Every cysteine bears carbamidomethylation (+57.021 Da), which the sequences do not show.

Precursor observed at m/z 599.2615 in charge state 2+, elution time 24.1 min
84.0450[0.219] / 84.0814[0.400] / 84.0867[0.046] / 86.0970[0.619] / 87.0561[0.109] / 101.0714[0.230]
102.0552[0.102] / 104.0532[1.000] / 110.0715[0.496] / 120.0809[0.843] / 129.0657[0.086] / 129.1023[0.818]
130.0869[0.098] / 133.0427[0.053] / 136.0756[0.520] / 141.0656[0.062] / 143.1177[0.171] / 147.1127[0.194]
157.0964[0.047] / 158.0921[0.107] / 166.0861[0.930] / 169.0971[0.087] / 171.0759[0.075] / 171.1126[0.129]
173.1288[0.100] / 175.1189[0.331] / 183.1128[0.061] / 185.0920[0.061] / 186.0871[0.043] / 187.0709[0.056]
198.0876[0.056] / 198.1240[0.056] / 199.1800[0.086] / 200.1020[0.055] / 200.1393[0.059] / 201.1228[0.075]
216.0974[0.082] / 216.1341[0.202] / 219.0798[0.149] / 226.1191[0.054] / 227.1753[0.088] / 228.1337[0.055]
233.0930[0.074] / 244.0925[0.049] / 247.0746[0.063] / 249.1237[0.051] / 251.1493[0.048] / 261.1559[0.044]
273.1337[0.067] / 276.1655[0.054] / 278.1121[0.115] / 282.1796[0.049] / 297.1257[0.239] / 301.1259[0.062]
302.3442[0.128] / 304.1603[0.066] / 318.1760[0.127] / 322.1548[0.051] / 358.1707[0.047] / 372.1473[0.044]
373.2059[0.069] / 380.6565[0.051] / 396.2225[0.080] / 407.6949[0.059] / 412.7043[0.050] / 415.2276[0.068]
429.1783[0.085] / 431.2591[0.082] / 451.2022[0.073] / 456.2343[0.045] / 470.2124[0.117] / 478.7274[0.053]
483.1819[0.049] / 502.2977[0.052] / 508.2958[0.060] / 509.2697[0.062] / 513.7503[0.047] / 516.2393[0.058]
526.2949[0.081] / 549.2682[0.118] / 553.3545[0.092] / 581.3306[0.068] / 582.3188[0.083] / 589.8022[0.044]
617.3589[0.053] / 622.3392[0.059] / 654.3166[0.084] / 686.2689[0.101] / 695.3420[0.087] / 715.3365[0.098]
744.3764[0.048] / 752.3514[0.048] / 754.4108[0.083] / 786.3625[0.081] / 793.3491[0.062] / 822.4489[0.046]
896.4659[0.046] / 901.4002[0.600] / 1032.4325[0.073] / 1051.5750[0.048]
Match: SKAGAGNEADMF (confidence 0.99)
Molecular formula: C49H76N14O19S
Theoretical neutral mass: 1196.5132 Da
Precursor error: -4.0 ppm
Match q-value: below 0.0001
Observed mass: 1196.508 Da
Stretches of unproven order: S1-K2, A3-A5, G6-E8
Explained peaks: 84.0450: immonium E-H2O, 84.0814: immonium K-NH3, 87.0561: immonium N, 102.0552: immonium E, 104.0532: immonium M, 120.0809: immonium F, 166.0861: y1, 186.0871: internal GAG, 198.1240: b2-H2O, 200.1020: internal AGA, 216.1341: b2, 297.1257: y2, 358.1707: b8++, 372.1473: internal AGNE, 415.2276: b5, 451.2022: b10++, 483.1819: y4, 715.3365: b8, 786.3625: b9, 901.4002: b10, 1032.4325: b11

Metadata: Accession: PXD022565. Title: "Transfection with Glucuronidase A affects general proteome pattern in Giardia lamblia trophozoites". Species: Giardia duodenalis assemblage B. The study tests how stable transfection with a plasmid expressing a foreign gene (E. coli glucuronidase A, GusA, with a puromycin resistance marker) changes the whole proteome of Giardia lamblia WBC6 trophozoites. Untransfected and GusA-transfected trophozoites were compared by label-free shotgun proteomics with three biological replicates each and three repeat injections. Conditions of this sample: strain: WBC6; material: trophozoites; genotype: wild type (untransfected); medium: modified TYI-S-33. Digestion protease: trypsin. Spectra were acquired by HCD fragmentation; the instrument was Q Exactive HF.